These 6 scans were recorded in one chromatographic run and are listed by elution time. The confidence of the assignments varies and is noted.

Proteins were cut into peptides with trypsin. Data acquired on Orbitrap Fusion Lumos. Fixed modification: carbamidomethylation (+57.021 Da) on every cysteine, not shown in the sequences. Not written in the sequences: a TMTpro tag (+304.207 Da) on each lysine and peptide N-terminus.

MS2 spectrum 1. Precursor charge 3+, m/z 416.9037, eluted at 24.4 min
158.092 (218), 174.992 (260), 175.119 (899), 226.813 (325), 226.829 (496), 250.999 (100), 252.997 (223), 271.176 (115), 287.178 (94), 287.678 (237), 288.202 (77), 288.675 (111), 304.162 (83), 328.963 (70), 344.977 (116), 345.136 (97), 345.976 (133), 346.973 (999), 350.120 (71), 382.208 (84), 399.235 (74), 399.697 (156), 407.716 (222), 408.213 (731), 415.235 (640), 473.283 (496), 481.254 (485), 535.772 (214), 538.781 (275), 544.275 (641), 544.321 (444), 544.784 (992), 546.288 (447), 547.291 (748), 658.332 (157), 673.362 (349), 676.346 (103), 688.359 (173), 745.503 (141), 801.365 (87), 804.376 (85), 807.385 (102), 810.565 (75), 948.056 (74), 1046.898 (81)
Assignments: 175.12 = y1 +R; 288.20 = y2 +I; 473.28 = y4 +GQ; 544.32 = y5 +A; 673.36 = y6 +E; 415.24 = y7^2+ +R; 288.68 = b2^2+ +DR; 481.25 = b6^2+; 158.09 = y1-NH3; 271.18 = y2-NH3; 399.24 = y3-NH3; 688.36 = b3-NH3
Proposed sequence: DREAGQIR 95%
Observed mass: 1247.689 Da

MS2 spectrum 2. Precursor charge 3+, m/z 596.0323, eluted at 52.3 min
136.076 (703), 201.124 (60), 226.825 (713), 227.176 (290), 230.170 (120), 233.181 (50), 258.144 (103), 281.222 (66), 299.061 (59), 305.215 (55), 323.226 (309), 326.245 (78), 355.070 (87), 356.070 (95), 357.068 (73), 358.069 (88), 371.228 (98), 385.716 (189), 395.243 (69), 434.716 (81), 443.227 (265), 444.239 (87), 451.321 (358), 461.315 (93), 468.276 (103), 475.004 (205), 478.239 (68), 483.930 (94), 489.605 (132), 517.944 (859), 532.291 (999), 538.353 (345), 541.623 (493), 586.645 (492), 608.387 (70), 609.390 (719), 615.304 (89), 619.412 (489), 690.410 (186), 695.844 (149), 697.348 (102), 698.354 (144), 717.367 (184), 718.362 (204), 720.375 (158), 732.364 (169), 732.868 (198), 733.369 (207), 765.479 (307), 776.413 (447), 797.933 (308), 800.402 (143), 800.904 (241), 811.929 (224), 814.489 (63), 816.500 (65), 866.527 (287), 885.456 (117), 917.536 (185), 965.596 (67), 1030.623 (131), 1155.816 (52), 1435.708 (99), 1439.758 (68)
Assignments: 451.32 = y1 +K; 619.41 = y3 +PA; 690.41 = b4; 917.54 = b6 +VQ; 1030.62 = b7 +L; 305.22 = tag ion
Proposed sequence: NVTAVQLHPAK 60%
Observed mass: 1785.075 Da

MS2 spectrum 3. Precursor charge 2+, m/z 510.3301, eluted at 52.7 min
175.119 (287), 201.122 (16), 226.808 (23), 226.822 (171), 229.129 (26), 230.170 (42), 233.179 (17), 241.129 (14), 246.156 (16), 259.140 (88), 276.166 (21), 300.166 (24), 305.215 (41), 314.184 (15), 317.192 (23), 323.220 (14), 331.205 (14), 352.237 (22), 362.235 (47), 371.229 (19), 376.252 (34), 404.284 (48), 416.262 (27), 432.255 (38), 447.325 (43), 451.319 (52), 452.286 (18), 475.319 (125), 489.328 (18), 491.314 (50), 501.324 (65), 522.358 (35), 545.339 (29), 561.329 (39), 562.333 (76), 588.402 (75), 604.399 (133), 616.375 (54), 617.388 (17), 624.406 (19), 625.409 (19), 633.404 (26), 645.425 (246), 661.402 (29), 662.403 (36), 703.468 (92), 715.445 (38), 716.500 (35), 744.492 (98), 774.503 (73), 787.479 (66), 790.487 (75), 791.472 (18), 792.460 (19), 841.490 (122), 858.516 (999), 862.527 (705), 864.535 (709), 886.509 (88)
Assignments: 175.12 = y1 +R; 246.16 = y2 +A; 317.19 = y3 +A; 416.26 = y4 +V; 616.38 = y6 +SL; 404.28 = b1 +V; 491.31 = b2 +S; 604.40 = b3 +L; 703.47 = b4 +V; 774.50 = b5 +A; 229.13 = y2-NH3; 300.17 = y3-NH3; 501.32 = parent-H2O^2+; 305.22 = tag ion
Proposed sequence: VSLVAAR 85%
Observed mass: 1018.646 Da

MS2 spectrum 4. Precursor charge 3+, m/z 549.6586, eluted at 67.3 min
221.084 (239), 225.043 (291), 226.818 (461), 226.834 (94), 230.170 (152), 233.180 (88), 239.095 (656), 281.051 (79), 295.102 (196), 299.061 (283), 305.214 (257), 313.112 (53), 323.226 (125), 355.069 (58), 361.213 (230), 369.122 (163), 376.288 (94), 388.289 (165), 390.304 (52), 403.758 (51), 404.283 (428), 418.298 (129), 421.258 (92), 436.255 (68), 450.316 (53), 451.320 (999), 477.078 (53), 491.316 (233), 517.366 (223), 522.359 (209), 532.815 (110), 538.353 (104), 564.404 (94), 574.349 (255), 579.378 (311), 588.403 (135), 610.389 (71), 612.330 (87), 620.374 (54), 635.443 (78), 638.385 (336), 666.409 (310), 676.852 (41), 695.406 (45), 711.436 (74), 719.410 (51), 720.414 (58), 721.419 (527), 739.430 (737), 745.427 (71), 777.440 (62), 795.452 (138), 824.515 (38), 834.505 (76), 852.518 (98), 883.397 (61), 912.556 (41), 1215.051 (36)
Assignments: 451.32 = y1 +K; 522.36 = y2 +A; 579.38 = y3 +G; 666.41 = y4 +S; 795.45 = y5 +E; 404.28 = b1 +V; 491.32 = b2 +S; 638.39 = b3 +F; 739.43 = b4 +T; 852.52 = b5 +I; 777.44 = y5-H2O; 620.37 = b3-H2O; 721.42 = b4-H2O; 834.51 = b5-H2O; 376.29 = a1; 610.39 = a3; 711.44 = a4; 824.52 = a5; 305.21 = tag ion
Proposed sequence: VSFTIESGAK 99%
Observed mass: 1645.954 Da

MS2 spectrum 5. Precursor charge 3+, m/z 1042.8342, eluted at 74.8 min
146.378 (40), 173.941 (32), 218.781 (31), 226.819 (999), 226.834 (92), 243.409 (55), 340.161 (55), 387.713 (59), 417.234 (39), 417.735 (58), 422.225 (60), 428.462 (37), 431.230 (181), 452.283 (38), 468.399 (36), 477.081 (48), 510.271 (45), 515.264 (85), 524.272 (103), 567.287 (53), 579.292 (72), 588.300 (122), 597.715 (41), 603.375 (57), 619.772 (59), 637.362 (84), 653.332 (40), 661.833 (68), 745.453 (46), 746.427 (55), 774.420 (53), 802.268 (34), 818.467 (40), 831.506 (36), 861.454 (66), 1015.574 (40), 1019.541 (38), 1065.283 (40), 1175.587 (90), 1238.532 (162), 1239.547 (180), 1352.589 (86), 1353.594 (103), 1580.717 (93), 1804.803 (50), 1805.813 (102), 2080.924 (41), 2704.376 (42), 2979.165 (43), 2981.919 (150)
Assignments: 1238.53 = y11; 619.77 = y11^2+; 1352.59 = y12 +N; 1804.80 = y17; 452.28 = b1 +F; 637.36 = b3 +GQ; 774.42 = b4 +H; 387.71 = b4^2+; 861.45 = b5 +S; 431.23 = b5^2+; 524.27 = b6^2+ +W; 1175.59 = b7 +Q; 588.30 = b7^2+; 661.83 = b8^2+ +F; 422.23 = b5-H2O^2+; 515.26 = b6-H2O^2+; 579.29 = b7-H2O^2+; 746.43 = a4; 340.16 = int. PQGG; 567.29 = int. PQGGIN; 1239.55 = y11 isotope; 1353.59 = y12 isotope; 1805.81 = y17 isotope
Proposed sequence: FGQHSWQFPQGGINPGESAEQAMYR 90%
Observed mass: 3125.481 Da

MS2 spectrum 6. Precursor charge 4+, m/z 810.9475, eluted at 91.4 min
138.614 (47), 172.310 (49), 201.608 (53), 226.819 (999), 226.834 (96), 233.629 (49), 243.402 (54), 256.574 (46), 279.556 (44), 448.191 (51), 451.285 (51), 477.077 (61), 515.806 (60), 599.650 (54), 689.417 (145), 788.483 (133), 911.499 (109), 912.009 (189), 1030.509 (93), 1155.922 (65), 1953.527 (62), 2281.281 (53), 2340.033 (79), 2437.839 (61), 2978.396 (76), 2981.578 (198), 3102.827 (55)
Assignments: 1030.51 = y10; 911.50 = y14^2+; 689.42 = b4; 788.48 = b5 +V; 912.01 = y14^2+ isotope
Proposed sequence: LAAEVLEM[Oxidation]IEPYVKPGVSTGELDR 60%
Observed mass: 3239.761 Da